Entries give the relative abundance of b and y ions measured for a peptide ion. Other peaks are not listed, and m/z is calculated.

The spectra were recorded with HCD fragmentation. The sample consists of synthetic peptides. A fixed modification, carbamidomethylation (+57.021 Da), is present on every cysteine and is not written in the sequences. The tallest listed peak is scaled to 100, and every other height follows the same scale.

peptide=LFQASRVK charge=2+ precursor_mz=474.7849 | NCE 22
147.1128:8 [y1]
246.1812:3 [y2]
261.1598:43 [b2]
344.7086:66 [y6++]
352.1979:3 [b6++]
389.2183:20 [b3]
401.7321:2 [b7++]
402.2823:3 [y3]
418.2429:60 [y7++]
460.2554:5 [b4]
489.3144:22 [y4]
547.2875:1 [b5]
560.3515:63 [y5]
688.4100:100 [y6]
703.3886:5 [b6]
802.4570:9 [b7]
835.4785:8 [y7]

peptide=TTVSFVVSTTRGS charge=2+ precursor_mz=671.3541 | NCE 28
163.0713:1 [y2]
203.1026:30 [b2]
302.1711:6 [b3]
319.1725:4 [y3]
389.2031:12 [b4]
420.2201:8 [y4]
477.2562:2 [y9++]
521.2678:19 [y5]
536.2715:6 [b5]
570.3064:1 [y11++]
608.2998:73 [y6]
618.8328:2 [b12++]
635.3399:8 [b6]
707.3682:100 [y7]
734.4083:2 [b7]
806.4366:69 [y8]
953.5051:37 [y9]
1023.5357:1 [b10]
1040.5371:71 [y10]
1139.6055:24 [y11]

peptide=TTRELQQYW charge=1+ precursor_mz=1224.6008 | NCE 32
359.2037:64 [b3]
488.2463:45 [b4]
729.3890:43 [b6]
1020.5109:100 [b8]

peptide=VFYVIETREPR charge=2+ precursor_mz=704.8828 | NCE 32
175.1190:12 [y1]
247.1441:19 [b2]
272.1717:100 [y2]
329.6852:9 [y5++]
394.2065:1 [y6++]
401.2143:2 [y3]
410.2074:18 [b3]
450.7485:2 [y7++]
500.2827:3 [y8++]
509.2758:5 [b4]
557.3154:1 [y4]
581.8144:7 [y9++]
622.3599:1 [b5]
655.3486:6 [y10++]
658.3631:6 [y5]
751.4025:1 [b6]
787.4057:3 [y6]
900.4897:5 [y7]
999.5582:3 [y8]
1008.5513:7 [b8]
1137.5939:37 [b9]
1162.6215:3 [y9]
1234.6466:2 [b10]
1309.6899:1 [y10]

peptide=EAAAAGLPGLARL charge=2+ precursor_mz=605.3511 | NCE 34
132.1019:1 [y1]
201.0870:18 [b2]
272.1241:22 [b3]
288.2030:2 [y2]
313.7029:6 [y6++]
343.1612:10 [b4]
359.2401:3 [y3]
370.2449:1 [y7++]
414.1983:2 [b5]
471.2198:4 [b6]
472.3242:1 [y4]
529.3456:4 [y5]
584.3038:1 [b7]
626.3984:100 [y6]
739.4825:8 [y7]
796.5040:51 [y8]
867.5411:32 [y9]
938.5782:17 [y10]
1009.6153:8 [y11]
1080.6523:1 [y12]

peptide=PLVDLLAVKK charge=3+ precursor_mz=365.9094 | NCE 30
147.1128:15 [y1]
187.6417:3 [y3++]
211.1441:37 [b2]
223.1603:7 [y4++]
275.2078:48 [y2]
279.7023:4 [y5++]
310.2125:14 [b3]
374.2762:22 [y3]
393.7578:1 [y7++]
425.2395:100 [b4]
443.2920:4 [y8++]
445.3133:81 [y4]
499.8340:3 [y9++]
538.3235:27 [b5]
558.3973:14 [y5]
651.4076:3 [b6]
671.4814:5 [y6]
786.5084:16 [y7]
885.5768:3 [y8]

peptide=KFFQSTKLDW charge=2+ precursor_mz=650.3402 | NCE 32
205.0972:100 [y1]
276.1707:31 [b2]
320.1241:58 [y2]
423.2391:13 [b3]
490.7818:17 [b8++]
548.2953:60 [b9++]
561.3031:16 [y4]
638.3297:12 [b5]
662.3508:17 [y5]
739.3774:33 [b6]
749.3828:35 [y6]
867.4723:34 [b7]
877.4414:18 [y7]
980.5564:35 [b8]
1024.5098:49 [y8]
1095.5834:33 [b9]
1171.5782:33 [y9]

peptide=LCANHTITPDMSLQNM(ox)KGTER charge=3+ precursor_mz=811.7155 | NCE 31
175.1190:25 [y1]
274.1220:23 [b2]
295.6665:3 [y5++]
304.1616:6 [y2]
345.1591:9 [b3]
349.1580:4 [b6++]
369.1842:4 [y6++]
405.2092:7 [y3]
426.2056:4 [y7++]
456.2238:4 [b8++]
459.2020:5 [b4]
462.2307:40 [y4]
490.2349:5 [y8++]
546.7770:8 [y9++]
562.2637:14 [b10++]
590.3256:27 [y5]
596.2609:19 [b5]
627.7839:4 [b11++]
655.8132:16 [y11++]
671.2999:9 [b12++]
697.3086:29 [b6]
713.3267:2 [y12++]
737.3610:11 [y6]
761.8531:32 [y13++]
791.8713:3 [b14++]
810.3927:24 [b7]
812.3769:100 [y14++]
851.4040:33 [y7]
868.9189:6 [y15++]
911.4404:38 [b8]
919.4427:12 [y16++]
979.4626:29 [y8]
987.9722:7 [y17++]
1044.9937:2 [y18++]
1080.5122:3 [y19++]
1092.5466:9 [y9]
1123.5200:21 [b10]
1179.5786:11 [y10]
1254.5605:5 [b11]
1310.6191:5 [y11]
1341.5925:10 [b12]
1425.6461:2 [y12]
1454.6766:5 [b13]
1522.6989:9 [y13]

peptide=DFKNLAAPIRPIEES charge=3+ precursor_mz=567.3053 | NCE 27
106.0499:69 [y1]
235.0925:11 [y2]
263.1026:4 [b2]
309.6659:6 [b5++]
345.1845:35 [b6++]
364.1351:4 [y3]
380.7030:15 [b7++]
391.1976:7 [b3]
429.2294:4 [b8++]
470.7585:100 [y8++]
505.2405:10 [b4]
506.2771:8 [y9++]
563.8220:12 [b10++]
574.2719:11 [y5]
612.3484:2 [b11++]
618.3246:52 [b5]
668.8904:28 [b12++]
689.3617:61 [b6]
719.4066:8 [y13++]
730.3730:11 [y6]
733.4117:76 [b13++]
760.3988:55 [b7]
797.9330:70 [b14++]
843.4570:11 [y7]
940.5098:89 [y8]
970.5356:2 [b9]
1011.5469:16 [y9]
1126.6367:2 [b10]

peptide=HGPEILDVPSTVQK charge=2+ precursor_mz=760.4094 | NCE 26
147.1128:26 [y1]
195.0876:87 [b2]
275.1714:43 [y2]
374.2398:14 [y3]
421.1830:11 [b4]
431.2269:5 [b8++]
475.2875:8 [y4]
479.7533:5 [b9++]
534.2671:34 [b5]
562.3195:7 [y5]
647.3511:22 [b6]
659.3723:100 [y6]
663.3692:22 [y12++]
691.8799:24 [y13++]
758.4407:61 [y7]
762.3781:66 [b7]
861.4465:97 [b8]
873.4677:36 [y8]
986.5517:42 [y9]
1045.5312:8 [b10]
1099.6357:13 [y10]
1146.5790:15 [b11]
1228.6783:5 [y11]
1245.6473:32 [b12]
1325.7311:48 [y12]
1373.7059:14 [b13]
1382.7526:24 [y13]

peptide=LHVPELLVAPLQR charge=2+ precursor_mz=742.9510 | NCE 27
175.1190:1 [y1]
251.1503:47 [b2]
303.1775:1 [y2]
350.2187:70 [b3]
513.3143:4 [y4]
568.3453:3 [y10++]
576.3140:1 [b5]
584.3515:5 [y5]
617.8795:6 [y11++]
683.4199:5 [y6]
686.4090:3 [y12++]
689.3981:2 [b6]
796.5040:4 [y7]
802.4822:2 [b7]
901.5505:2 [b8]
909.5880:3 [y8]
972.5877:2 [b9]
1038.6306:2 [y9]
1135.6833:100 [y10]
1234.7518:16 [y11]

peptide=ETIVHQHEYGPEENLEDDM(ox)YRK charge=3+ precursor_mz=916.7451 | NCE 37
147.1128:14 [y1]
231.0975:100 [b2]
303.2139:21 [y2]
344.1816:41 [b3]
423.2169:37 [b7++]
466.2773:19 [y3]
487.7382:32 [b8++]
569.2698:13 [b9++]
580.3090:65 [b5]
597.7805:32 [b10++]
613.3126:51 [y4]
646.3069:23 [b11++]
664.7930:15 [y10++]
708.3675:68 [b6]
710.8282:32 [b12++]
728.3396:59 [y5]
775.3495:21 [b13++]
832.3710:27 [b14++]
843.3665:58 [y6]
845.4265:54 [b7]
972.4091:94 [y7]
974.4690:78 [b8]
1085.4932:38 [y8]
1137.5323:42 [b9]
1194.5538:62 [b10]
1199.5361:27 [y9]
1549.6918:19 [b13]

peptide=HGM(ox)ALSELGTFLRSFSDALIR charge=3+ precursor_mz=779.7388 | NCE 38
175.1190:77 [y1]
195.0876:100 [b2]
288.2030:14 [y2]
342.1230:14 [b3]
472.3242:94 [y4]
587.3511:10 [y5]
662.8723:10 [y11++]
741.9068:13 [y13++]
798.4489:33 [y14++]
821.4516:9 [y7]
862.9702:9 [y15++]
906.4861:51 [y16++]
908.4836:21 [y8]
933.4462:10 [b17++]
963.0282:30 [y17++]
998.5468:54 [y18++]
1100.5752:17 [y20++]

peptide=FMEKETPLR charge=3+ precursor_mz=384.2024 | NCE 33
175.1190:85 [y1]
193.1315:12 [y3++]
279.1162:4 [b2]
288.2030:28 [y2]
372.2242:15 [y6++]
385.2558:100 [y3]
486.3035:60 [y4]
502.2657:8 [y8++]
615.3461:82 [y5]
743.4410:41 [y6]
872.4836:13 [y7]